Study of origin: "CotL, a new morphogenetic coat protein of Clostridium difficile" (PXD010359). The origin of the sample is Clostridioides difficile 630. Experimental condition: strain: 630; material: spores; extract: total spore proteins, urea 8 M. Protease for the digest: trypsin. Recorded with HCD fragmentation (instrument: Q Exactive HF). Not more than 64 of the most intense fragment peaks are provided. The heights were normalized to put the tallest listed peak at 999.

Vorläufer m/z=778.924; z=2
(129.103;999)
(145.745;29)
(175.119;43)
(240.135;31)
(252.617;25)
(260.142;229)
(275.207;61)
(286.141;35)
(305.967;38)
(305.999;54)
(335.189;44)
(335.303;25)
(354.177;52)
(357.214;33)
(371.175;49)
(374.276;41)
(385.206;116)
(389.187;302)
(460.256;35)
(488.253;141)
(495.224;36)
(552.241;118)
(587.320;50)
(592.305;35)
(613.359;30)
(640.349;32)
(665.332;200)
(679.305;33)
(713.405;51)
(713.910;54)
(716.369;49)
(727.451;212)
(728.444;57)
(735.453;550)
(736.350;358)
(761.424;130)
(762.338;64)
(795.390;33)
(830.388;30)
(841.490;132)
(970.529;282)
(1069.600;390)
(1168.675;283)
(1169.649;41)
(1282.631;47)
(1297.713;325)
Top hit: MKEVVENPNAAVKK
Est. probability: 99%
Share of listed intensity explained: 65%; Bond coverage: 9 of 13; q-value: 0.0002; Organism: Clostridioides difficile; Observed mass: 1555.833 Da; Stretches of unproven order: P8-A11
Labelled peaks:
129.103,y1-H2O
1069.600,y10
1297.713,y12
389.187,b3
1168.675,y11
970.529,y9
260.142,b2
727.451,y7
488.253,b4
841.490,y8
275.207,y2
713.910,y13²⁺ 13C
354.177,internal PNAA
713.405,y13²⁺
587.320,b5
716.369,b6
371.175,b3-H2O
1282.631,b12
374.276,y3
460.256,a4
357.214,internal KEV
640.349,y12-H2O²⁺
613.359,y6-NH3